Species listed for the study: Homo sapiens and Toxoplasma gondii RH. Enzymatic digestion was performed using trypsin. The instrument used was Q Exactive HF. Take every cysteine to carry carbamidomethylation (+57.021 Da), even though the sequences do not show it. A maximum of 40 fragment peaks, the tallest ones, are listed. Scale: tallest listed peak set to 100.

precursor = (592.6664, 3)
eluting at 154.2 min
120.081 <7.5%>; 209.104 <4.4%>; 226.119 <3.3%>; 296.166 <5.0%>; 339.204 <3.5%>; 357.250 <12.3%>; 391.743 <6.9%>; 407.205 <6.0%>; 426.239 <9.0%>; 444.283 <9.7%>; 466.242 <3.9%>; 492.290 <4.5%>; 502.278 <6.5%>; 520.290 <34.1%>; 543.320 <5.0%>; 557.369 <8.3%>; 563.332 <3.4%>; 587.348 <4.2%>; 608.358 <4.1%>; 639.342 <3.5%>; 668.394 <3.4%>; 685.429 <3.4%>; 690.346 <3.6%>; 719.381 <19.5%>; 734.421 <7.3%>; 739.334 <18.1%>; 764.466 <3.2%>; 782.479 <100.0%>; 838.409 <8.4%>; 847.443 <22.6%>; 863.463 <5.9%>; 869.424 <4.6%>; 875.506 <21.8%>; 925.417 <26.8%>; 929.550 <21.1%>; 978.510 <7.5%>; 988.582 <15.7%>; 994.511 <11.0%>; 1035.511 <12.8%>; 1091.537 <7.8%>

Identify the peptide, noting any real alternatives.
HAPTLAQQFPQLSPLK
Conf.: 0.99
Other contenders: -

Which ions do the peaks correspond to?
y3 (357.250), y4 (444.283), y5 (557.369), y6 (685.429), y7 (782.479), y7 2+ (391.743), y8 (929.550), b2 (209.104), b4 (407.205), b5 (520.290), b6 2+ (296.166), b7 (719.381), b8 (847.443), b9 (994.511), y6-NH3 (668.394), y7-H2O (764.466), b5-H2O (502.278), a5 (492.290), int PQ (226.119), int PQL (339.204), Imm-F (120.081)

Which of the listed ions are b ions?
b2, b4, b5, b6, b7, b8 and b9.

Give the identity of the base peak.
The peak at m/z 782.479 is assigned to y7, which represents the last 7 residues (PQLSPLK), charge 1+.

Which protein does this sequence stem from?
NADH:ubiquinone reductase (non-electrogenic) (BN1205_082690, B9PTW2, Toxoplasma gondii), residues 503 to 518.